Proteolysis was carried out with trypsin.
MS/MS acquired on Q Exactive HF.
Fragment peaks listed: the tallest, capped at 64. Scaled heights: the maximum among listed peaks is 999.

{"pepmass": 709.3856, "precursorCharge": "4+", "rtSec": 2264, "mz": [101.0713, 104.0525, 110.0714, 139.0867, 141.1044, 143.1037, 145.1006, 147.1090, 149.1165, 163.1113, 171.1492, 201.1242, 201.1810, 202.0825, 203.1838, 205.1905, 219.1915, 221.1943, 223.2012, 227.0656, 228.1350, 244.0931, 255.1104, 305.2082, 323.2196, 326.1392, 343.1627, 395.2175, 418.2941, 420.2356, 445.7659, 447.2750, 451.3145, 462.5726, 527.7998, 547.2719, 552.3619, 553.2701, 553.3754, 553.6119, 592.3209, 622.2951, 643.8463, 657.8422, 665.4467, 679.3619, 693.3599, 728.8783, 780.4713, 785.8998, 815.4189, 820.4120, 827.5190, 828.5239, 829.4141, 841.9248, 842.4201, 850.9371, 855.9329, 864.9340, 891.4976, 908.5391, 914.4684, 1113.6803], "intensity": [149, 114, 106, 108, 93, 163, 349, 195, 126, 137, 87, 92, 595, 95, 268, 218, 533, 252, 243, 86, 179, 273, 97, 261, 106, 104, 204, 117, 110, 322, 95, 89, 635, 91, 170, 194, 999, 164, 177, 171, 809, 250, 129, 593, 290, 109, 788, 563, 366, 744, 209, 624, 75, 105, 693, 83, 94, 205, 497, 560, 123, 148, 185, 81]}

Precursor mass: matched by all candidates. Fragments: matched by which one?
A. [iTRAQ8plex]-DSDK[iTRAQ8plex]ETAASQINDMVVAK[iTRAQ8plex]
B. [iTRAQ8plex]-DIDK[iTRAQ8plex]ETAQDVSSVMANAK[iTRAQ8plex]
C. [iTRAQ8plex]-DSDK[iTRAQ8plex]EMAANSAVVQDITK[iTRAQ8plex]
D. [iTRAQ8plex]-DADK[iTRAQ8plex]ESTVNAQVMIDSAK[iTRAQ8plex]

Option C. Series b and y, matched ions: 5 for A, 2 for B, 16 for C and 2 for D.

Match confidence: confident, 99%
Identified fragments: y1 at 451.3145 | y2 at 552.3619 | y3 at 665.4467 | y4 at 780.4713 | y5 at 908.5391 | b1 at 420.2356 | b3 at 622.2951 | b4^2+ at 527.7998 | b5^2+ at 592.3209 | b6^2+ at 657.8422 | b7^2+ at 693.3599 | b8^2+ at 728.8783 | b9^2+ at 785.8998 | b10^2+ at 829.4141 | b11^2+ at 864.9340 | b12^2+ at 914.4684 | y5-17 at 891.4976 | y5-18^2+ at 445.7659 | b10-18^2+ at 820.4120 | b11-18^2+ at 855.9329 | int(NS) at 202.0825 | int(VQ) at 228.1350 | int(QD) at 244.0931 | imm(Q) at 101.0713 | imm(M) at 104.0525